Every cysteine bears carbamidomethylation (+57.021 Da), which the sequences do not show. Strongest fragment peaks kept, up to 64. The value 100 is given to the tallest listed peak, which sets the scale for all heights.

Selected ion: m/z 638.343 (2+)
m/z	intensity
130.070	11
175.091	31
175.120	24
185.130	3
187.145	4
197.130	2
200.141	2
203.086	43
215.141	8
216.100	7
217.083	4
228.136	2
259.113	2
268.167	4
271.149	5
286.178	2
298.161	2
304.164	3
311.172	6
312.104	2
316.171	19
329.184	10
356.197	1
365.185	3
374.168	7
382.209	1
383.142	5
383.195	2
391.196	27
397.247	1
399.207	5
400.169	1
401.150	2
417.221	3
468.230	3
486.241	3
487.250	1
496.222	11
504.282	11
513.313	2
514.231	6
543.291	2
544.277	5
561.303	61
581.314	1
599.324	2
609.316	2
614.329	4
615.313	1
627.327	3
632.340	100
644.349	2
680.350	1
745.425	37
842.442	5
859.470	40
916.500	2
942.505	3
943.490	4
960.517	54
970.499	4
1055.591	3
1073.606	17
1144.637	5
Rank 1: MALTNLAGISER (prob. 99%)
Calculated mass: 1274.6653 Da; Observed mass: 1274.671 Da; Order taken from the database: none
Fragment matches:
130.070	11	?
175.091	31	a2
175.120	24	y1
185.130	3	AL internal
187.145	4	LT-CO internal
197.130	2	LT-H2O internal
200.141	2	NL-CO internal
203.086	43	b2
215.141	8	LT internal
216.100	7	TN internal
217.083	4	SE internal
228.136	2	NL internal
259.113	2	?
268.167	4	ALT-H2O internal
271.149	5	?
286.178	2	ALT internal
298.161	2	b3-H2O
304.164	3	y2
311.172	6	LTN-H2O internal
312.104	2	?
316.171	19	b3
329.184	10	LTN internal
356.197	1	NLAG internal
365.185	3	?
374.168	7	y3-NH3
382.209	1	?
383.142	5	?
383.195	2	?
391.196	27	y3
397.247	1	?
399.207	5	b4-H2O
400.169	1	?
401.150	2	?
417.221	3	b4
468.230	3	?
486.241	3	?
487.250	1	y4-NH3
496.222	11	?
504.282	11	y4
513.313	2	?
514.231	6	b5-NH3
543.291	2	y5-H2O
544.277	5	y5-NH3
561.303	61	y5
581.314	1	?
599.324	2	?
609.316	2	?
614.329	4	y6-H2O
615.313	1	y6-NH3
627.327	3	b6-NH3
632.340	100	y6
644.349	2	b6
680.350	1	?
745.425	37	y7
842.442	5	y8-NH3
859.470	40	y8
916.500	2	?
942.505	3	y9-H2O
943.490	4	y9-NH3
960.517	54	y9
970.499	4	?
1055.591	3	y10-H2O
1073.606	17	y10
1144.637	5	y11

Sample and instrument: The sample derives from Homo sapiens. Fragmentation = HCD.